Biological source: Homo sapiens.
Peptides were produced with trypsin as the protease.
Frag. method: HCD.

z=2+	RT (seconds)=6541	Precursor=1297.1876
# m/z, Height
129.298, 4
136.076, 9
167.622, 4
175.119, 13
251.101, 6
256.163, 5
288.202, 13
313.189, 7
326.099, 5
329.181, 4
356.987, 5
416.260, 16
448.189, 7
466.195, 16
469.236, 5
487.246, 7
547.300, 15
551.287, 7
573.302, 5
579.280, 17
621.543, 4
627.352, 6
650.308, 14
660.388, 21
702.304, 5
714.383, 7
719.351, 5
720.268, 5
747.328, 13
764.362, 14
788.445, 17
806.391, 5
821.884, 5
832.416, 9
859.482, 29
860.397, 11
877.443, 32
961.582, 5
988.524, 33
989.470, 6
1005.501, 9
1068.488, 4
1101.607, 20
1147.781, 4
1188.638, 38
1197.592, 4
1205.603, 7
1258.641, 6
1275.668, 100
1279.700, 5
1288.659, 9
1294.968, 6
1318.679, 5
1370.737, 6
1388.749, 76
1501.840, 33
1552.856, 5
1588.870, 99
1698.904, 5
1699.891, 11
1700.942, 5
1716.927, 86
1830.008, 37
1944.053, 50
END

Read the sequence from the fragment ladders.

With a charge of 2+, the precursor at m/z 1297.1876 amounts to 2592.361 Da as a neutral molecule.

The y series goes from the C-terminus, and its starting value is water plus a proton (19.018):
y1 175.119: +156.101 = R
y2 288.202: +113.083 = L/I
y3 416.260: +128.058 = Q
y4 547.300: +131.040 = M
y5 660.388: +113.088 = L/I
y6 788.445: +128.057 = Q
y7 859.482: +71.037 = A
y8 988.524: +129.042 = E
y9 1101.607: +113.083 = L/I
y10 1188.638: +87.031 = S
y11 1275.668: +87.030 = S
y12 1388.749: +113.081 = L/I
y13 1501.840: +113.091 = L/I
y14 1588.870: +87.030 = S
y15 1716.927: +128.057 = Q
y16 1830.008: +113.081 = L/I
y17 1944.053: +114.045 = N
Step from the final y ion to the whole peptide (MH+): 649.31 = unidentified residues

We read the b series from the N-terminus, starting from a proton (1.007):
b2 251.101: +250.094 = possibly S + Y (order not shown)
b4 466.195: +215.094 = possibly N + T, or Q + S (order not shown)
b5 579.280: +113.085 = L/I
b6 650.308: +71.028 = A
b7 764.362: +114.054 = N
b8 877.443: +113.081 = L/I
b9 1005.501: +128.058 = Q
b11 1205.603: +200.102 = possibly L/I + S, or T + V (order not shown)
b12 1318.679: +113.076 = L/I

The steps fix (250.094 Da)(215.094 Da)LANLQSLLSSLEAQLMQLR, where a mass stands for residues that they leave open. Mass does not tell L from I, so L stands for either.

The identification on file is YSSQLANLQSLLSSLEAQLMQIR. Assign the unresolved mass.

250.094: YS, 250.095 by calculation
215.094: SQ, 215.091 by calculation
The peptide's calculated mass is 2592.358 Da.

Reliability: secure, 99%
Assignments:
- Y immonium, 136.076
- y1, 175.119
- b2, 251.101
- y2, 288.202
- int QLA, 313.189
- int SQL, 329.181
- y3, 416.260
- b4-H2O, 448.189
- b4, 466.195
- y4, 547.300
- b5, 579.280
- b6, 650.308
- y5, 660.388
- b7-NH3, 747.328
- b7, 764.362
- y6, 788.445
- y7, 859.482
- b8, 877.443
- y8, 988.524
- b9, 1005.501
- y9, 1101.607
- y10, 1188.638
- b11, 1205.603
- y11-NH3, 1258.641
- y11, 1275.668
- p-NH3(2+), 1288.659
- b12, 1318.679
- y12-H2O, 1370.737
- y12, 1388.749
- y13, 1501.840
- y14, 1588.870
- y15-H2O, 1698.904
- y15-NH3, 1699.891
- y15, 1716.927
- y16, 1830.008
- y17, 1944.053